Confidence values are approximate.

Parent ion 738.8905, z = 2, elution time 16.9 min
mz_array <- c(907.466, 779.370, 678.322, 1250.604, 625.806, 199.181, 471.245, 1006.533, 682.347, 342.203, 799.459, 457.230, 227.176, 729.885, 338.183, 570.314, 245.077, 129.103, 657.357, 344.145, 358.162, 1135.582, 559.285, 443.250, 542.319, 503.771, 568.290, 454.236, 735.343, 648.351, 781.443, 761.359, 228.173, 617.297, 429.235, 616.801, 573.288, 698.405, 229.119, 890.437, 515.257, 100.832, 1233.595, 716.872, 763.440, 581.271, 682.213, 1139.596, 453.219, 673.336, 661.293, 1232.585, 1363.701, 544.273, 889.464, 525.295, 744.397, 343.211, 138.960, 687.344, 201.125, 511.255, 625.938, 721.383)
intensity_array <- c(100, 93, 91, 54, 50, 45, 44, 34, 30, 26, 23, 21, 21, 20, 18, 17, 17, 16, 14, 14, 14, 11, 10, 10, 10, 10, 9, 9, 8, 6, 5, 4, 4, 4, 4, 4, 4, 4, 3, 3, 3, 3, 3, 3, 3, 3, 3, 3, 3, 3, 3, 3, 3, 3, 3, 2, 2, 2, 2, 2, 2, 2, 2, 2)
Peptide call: IIDEVKTPQDRY (50%) or LIDEVKTPQDRY (50%)
Leucine and isoleucine cannot be told apart here.
Observed mass: 1475.766 Da
Interpreted peaks for the leading candidate:
y2: 338.183
y4: 581.271
y5: 678.322
y6: 779.370
y7: 907.466
y7(2+): 454.236
y8: 1006.533
y8(2+): 503.771
y9: 1135.582
y9(2+): 568.290
y10: 1250.604
y10(2+): 625.806
y11: 1363.701
y11(2+): 682.347
b2: 227.176
b3: 342.203
b4: 471.245
b5: 570.314
b6: 698.405
b7: 799.459
b10: 1139.596
b11(2+): 648.351
y5-NH3: 661.293
y6-H2O: 761.359
y7-NH3: 890.437
y9-H2O(2+): 559.285
y10-H2O: 1232.585
y10-H2O(2+): 616.801
y10-NH3(2+): 617.297
y11-H2O(2+): 673.336
b7-H2O: 781.443
a2: 199.181
a4: 443.250
a5: 542.319
prec-H2O(2+): 729.885
ID-CO internal: 201.125
VK internal: 228.173
ID internal: 229.119
DE internal: 245.077
DEV internal: 344.145
IDE internal: 358.162
IDEV internal: 457.230
y10-H2O 13C: 1233.595

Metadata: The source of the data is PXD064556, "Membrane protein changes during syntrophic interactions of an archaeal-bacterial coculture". The study's record names Nitratidesulfovibrio vulgaris str. Hildenborough and Methanococcus maripaludis S2. The sample: treatment: monoculture; material: whole cells; medium: CCMA medium, anaerobic, 37 °C; time: stationary phase. The peptides come from proteins digested with trypsin. Acquired on Orbitrap Exploris 480 with HCD.